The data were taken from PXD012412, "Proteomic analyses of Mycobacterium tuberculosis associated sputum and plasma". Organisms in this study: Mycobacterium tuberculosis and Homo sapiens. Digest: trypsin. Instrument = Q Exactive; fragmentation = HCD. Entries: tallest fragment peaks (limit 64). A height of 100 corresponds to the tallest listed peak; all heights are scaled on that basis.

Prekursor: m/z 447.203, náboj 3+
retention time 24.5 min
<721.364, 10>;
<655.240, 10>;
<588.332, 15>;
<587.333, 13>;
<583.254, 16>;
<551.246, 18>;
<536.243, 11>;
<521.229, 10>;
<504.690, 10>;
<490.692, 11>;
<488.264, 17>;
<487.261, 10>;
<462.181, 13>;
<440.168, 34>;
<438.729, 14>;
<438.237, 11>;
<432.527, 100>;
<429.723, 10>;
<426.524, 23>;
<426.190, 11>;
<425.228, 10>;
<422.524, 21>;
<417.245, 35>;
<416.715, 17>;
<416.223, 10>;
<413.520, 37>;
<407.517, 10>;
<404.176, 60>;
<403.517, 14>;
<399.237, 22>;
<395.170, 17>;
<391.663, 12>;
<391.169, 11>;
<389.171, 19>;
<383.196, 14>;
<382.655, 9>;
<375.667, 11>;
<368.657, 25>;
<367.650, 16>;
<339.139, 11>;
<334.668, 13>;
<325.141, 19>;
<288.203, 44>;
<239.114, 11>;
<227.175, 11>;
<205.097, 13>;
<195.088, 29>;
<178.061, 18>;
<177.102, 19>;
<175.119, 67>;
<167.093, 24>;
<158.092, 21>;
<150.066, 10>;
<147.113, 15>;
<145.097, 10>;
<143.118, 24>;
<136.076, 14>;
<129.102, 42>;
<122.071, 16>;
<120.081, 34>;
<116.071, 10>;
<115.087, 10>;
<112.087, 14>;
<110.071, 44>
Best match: unknown
Precursor neutral mass: 1338.587 Da